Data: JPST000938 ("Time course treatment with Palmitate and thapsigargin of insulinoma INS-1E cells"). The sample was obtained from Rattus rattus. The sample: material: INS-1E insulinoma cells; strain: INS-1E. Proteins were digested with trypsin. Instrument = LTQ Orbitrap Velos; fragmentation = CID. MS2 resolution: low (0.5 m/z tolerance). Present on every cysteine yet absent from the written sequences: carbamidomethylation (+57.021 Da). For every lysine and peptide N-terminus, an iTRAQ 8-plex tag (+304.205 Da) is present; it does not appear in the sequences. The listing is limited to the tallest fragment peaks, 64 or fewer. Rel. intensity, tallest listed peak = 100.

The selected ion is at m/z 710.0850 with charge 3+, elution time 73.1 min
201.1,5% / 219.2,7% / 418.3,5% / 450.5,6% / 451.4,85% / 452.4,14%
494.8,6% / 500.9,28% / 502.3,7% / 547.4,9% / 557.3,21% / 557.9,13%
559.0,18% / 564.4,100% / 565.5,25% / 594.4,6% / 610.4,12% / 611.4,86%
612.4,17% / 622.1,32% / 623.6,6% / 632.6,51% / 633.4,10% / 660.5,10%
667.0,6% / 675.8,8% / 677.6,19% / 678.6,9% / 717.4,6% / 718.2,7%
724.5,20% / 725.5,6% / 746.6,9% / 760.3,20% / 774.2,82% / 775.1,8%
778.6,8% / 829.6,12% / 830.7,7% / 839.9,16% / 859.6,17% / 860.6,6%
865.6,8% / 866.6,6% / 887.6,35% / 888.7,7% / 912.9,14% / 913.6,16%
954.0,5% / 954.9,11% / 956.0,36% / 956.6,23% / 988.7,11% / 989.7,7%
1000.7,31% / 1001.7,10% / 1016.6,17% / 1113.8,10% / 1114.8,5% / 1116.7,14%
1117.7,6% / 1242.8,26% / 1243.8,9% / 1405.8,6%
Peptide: LEQALEQFSTLLK
Certainty: very strong
Modified residues: only the fixed ones
Formula: C83[13C]14H162N22[15N]2O28
Calculated mass: 2127.2401 Da
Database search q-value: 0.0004
Measured neutral mass: 2127.233 Da
Stretches of unproven order: Q3-A4
Explained peaks: y2 (564.4) | y1 (451.4) | b11-18^2+ (774.2) | b8^2+ (632.6) | y2 isotope (565.5) | y3 (677.6) | b7^2+ (559.0) | b5 (859.6) | b12^2+ (839.9) | b7 (1116.7) | y1 isotope (452.4) | b6 (988.7) | y3-17 (660.5) | b2 (547.4) | y3 isotope (678.6) | b4 (746.6) | y5 (865.6) | b9^2+ (675.8) | y4 (778.6) | b6 isotope (989.7) | b5 isotope (860.6) | b9-18^2+ (667.0) | b8-18^2+ (623.6) | b7 isotope (1117.7) | b6^2+ (494.8) | b10-18^2+ (717.4) | b1 (418.3)